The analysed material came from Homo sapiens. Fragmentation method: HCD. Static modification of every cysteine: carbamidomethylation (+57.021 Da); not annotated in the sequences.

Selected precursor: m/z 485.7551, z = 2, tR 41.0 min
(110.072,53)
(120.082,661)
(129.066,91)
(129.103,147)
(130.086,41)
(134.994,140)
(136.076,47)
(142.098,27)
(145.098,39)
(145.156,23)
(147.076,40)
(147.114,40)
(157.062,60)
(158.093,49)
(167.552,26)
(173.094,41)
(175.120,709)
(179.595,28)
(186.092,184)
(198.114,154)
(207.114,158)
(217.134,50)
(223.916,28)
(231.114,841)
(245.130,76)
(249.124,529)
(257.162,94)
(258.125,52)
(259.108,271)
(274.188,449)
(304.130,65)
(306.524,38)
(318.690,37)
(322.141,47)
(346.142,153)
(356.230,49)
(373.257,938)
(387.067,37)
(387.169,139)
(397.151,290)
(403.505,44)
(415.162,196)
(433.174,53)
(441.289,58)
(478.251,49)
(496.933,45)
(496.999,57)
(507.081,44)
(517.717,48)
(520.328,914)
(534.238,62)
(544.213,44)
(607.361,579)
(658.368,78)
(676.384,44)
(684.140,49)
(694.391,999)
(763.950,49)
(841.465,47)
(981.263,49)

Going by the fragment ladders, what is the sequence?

The 2+ precursor at m/z 485.7551 corresponds to a neutral mass of 969.496 Da.

The y-ion series, read from the C-terminus, with a start of 19.018 (water plus a proton):
y1 175.120: +156.102 = R
y2 274.188: +99.068 = V
y3 373.257: +99.069 = V
y4 520.328: +147.071 = F
y5 607.361: +87.033 = S
y6 694.391: +87.030 = S
y7 841.465: +147.074 = F
Step from the last y ion to MH+: 129.04 = E

The peptide comes out as EFSSFVVR, calculated mass 969.492 Da.

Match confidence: secure, 99%
Annotation:
  175.120 y1
  274.188 y2
  373.257 y3
  520.328 y4
  607.361 y5
  694.391 y6
  841.465 y7
  158.093 y1-NH3
  257.162 y2-NH3
  356.230 y3-NH3
  676.384 y6-H2O
  259.108 b2-H2O
  346.142 b3-H2O
  433.174 b4-H2O
  249.124 a2
  304.130 internal-FSS-H2O
  322.141 internal-FSS
  120.082 immonium F